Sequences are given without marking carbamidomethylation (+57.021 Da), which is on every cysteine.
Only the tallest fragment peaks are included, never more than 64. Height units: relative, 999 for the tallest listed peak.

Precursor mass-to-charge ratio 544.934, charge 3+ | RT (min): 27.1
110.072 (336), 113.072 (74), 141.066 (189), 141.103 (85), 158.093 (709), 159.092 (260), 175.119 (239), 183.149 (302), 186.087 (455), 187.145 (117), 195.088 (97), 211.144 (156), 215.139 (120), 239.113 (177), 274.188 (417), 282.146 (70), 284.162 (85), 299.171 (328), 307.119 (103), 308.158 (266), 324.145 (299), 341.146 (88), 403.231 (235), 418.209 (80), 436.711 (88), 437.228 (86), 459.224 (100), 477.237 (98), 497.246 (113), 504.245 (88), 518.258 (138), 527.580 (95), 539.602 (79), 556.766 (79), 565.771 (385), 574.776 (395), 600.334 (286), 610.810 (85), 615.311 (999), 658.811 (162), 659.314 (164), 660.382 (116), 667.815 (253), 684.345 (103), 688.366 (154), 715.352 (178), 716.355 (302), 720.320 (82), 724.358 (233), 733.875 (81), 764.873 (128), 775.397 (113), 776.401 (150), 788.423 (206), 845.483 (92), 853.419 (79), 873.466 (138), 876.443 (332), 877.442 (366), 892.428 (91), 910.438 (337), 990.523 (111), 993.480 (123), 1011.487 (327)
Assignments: y1 +R 175.12, y2 +V 274.19, y3 +Q(+0.98) 403.23, y4 +D 518.26, y5 +P 615.31, y5^2 308.16, y6 +T 716.36, y7 +H 853.42, y8 +G 910.44, y9 +T 1011.49, y10^2 +H 574.78, y11^2 +W 667.82, y12^2 +L 724.36, b2 +NA 186.09, b3 +L 299.17, b8^2 459.22, y7-18^2 418.21, y8-18 892.43, y9-18 993.48, y9-18^2 497.25, y10-18^2 565.77, y11-18^2 658.81, y12-18^2 715.35, b3-17 282.15, a2 158.09, internal-GH 195.09, internal-HT 239.11, internal-WH 324.15, internal-LWH 437.23, immonium H 110.07, immonium W 159.09, y11-18^2 M+1 659.31
Sequence: NALWHTGHTPDQ(+0.98)VR
Reliability: firm
Other possibilities: none
Matched intensity: 66%
Backbone bonds with an ion: 12 of 13
Protein match: Thrombospondin-3 (THBS3, P49746)
Location: 847-860
Taxon: Homo sapiens
Observed mass: 1631.780 Da
Residues the ladder does not order: N1-A2

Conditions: Sample from Homo sapiens. Enzyme used for proteolysis: trypsin. Fragmentation method: HCD.